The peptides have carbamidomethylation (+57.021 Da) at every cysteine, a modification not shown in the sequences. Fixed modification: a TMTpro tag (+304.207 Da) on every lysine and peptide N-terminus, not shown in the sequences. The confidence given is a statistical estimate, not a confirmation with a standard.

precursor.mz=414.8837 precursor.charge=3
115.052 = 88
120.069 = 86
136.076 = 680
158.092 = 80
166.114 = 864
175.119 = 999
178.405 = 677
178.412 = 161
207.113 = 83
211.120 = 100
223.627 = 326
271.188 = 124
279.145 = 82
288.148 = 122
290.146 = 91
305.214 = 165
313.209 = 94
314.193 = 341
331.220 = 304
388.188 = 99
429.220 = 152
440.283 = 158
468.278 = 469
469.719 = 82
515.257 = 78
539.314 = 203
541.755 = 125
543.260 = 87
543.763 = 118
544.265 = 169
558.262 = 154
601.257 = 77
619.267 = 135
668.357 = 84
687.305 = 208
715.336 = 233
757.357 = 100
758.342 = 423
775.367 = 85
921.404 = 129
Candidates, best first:
1. YAEEDRR | 0.99
Mods: only the fixed ones; Elemental formula: C46[13C]7H84N14[15N]2O18; Protein match: Stress-70 protein, mitochondrial (HSPA9, P38646); Position in protein: 568-574; Order not fixed by the main ion series: none
Assignments: 136.08 = immonium Y | 158.09 = y1-NH3 | 166.11 = y2++ | 175.12 = y1 | 223.63 = y3++ | 279.15 = y4-H2O++ | 288.15 = y4++ | 305.21 = whole tag | 313.21 = y2-H2O | 314.19 = y2-NH3 | 331.22 = y2 | 388.19 = y6++ | 429.22 = y3-NH3 | 440.28 = a1 | 468.28 = b1 | 539.31 = b2 | 558.26 = y4-NH3 | 668.36 = b3 | 687.31 = y5-NH3 | 757.36 = y6-H2O | 758.34 = y6-NH3 | 775.37 = y6

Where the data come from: Sample source (organism): Homo sapiens. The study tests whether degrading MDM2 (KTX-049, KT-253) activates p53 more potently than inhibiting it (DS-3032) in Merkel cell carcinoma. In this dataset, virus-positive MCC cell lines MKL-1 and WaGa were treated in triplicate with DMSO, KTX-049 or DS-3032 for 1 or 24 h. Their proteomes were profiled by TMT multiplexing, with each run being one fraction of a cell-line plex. Digested with trypsin. Instrument and fragmentation method: Orbitrap Fusion Lumos, HCD.